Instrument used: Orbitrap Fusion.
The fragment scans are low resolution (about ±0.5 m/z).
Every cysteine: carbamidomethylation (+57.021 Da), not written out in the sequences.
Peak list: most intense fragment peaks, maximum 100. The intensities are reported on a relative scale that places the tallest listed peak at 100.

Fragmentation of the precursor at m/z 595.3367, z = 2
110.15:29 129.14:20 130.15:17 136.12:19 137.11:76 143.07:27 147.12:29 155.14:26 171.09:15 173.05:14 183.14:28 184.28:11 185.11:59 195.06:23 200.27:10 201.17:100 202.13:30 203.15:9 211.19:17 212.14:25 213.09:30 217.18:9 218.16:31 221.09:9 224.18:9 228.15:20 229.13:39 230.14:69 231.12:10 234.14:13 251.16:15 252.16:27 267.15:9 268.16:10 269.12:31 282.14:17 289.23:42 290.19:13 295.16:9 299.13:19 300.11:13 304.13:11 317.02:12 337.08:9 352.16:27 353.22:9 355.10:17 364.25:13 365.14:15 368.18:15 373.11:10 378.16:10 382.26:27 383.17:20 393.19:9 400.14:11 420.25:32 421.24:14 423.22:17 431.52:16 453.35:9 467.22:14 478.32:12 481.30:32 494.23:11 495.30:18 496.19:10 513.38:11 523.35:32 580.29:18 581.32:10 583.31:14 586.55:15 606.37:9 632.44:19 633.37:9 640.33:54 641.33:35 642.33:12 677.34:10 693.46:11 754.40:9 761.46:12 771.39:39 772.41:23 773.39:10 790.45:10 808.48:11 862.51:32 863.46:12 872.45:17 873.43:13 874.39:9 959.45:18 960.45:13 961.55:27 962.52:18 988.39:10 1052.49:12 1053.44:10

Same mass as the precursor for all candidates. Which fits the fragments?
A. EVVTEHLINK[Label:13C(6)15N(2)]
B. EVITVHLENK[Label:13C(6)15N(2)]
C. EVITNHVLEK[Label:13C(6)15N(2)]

EVVTEHLINK[Label:13C(6)15N(2)], candidate A. The matched b and y ions number 13 for A, 5 for B and 8 for C.

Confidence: 99%
Explained peaks: 155.14 y1 +K[Label:13C(6)15N(2)]; 269.12 y2 +N; 382.26 y3 +I; 495.30 y4 +L; 632.44 y5 +H; 761.46 y6 +E; 862.51 y7 +T; 961.55 y8 +V; 481.30 y8++; 229.13 b2 +EV; 808.48 b7; 137.11 y1-H2O; 251.16 y2-H2O; 252.16 y2-NH3; 364.25 y3-H2O; 478.32 y4-NH3; 211.19 b2-H2O; 677.34 b6-H2O; 790.45 b7-H2O; 201.17 a2; 586.55 parent-H2O++; 110.15 immonium H; 633.37 y5 13C; 863.46 y7 13C; 962.52 y8 13C